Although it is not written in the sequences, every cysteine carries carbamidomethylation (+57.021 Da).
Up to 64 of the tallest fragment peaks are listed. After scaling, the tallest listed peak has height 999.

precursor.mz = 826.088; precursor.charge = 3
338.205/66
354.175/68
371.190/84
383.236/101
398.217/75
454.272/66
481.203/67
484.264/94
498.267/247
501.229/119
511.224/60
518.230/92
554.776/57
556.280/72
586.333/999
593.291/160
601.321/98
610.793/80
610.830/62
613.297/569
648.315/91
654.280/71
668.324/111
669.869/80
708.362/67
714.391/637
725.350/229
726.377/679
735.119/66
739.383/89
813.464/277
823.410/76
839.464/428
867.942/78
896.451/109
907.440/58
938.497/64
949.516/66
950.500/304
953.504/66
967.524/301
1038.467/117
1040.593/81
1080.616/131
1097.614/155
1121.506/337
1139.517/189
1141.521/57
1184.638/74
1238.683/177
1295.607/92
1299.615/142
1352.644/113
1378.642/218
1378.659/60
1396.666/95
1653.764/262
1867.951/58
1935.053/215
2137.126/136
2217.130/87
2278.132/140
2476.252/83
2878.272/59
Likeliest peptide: LFHTNFYDTVGTIQLIN(+0.98)DHVK
Probability: 99%
Alternatives: none in contention
Mods: deamidation on N17; Share of listed intensity explained: 41%; Protein match: Kallistatin (SERPINA4, P29622); Organism: Homo sapiens; Order not shown by the fragments: L1-H3, T4-D8, I16-N17, H19-K21
What each peak is:
383.236 y3
498.267 y4
726.377 y6
839.464 y7
967.524 y8
484.264 y8++
1080.616 y9
1238.683 y11
398.217 b3
1038.467 b8
1139.517 b9
1295.607 b11
648.315 b11++
1396.666 b12
708.362 y6-H2O
949.516 y8-H2O
950.500 y8-NH3
610.830 y11-H2O++
511.224 b8-NH3++
1121.506 b9-H2O
610.793 b10-H2O++
1378.642 b12-H2O
2476.252 parent
481.203 internal IN(+0.98)DH

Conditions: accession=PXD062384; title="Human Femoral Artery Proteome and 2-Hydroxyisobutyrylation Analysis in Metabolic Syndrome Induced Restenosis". Species of origin: Homo sapiens. Proteins were subjected to digestion with trypsin. The mass spectrometer used for acquisition was timsTOF Pro. Peaks come from MaxQuant's processed lists, in which most multiply charged fragments are given as 1+.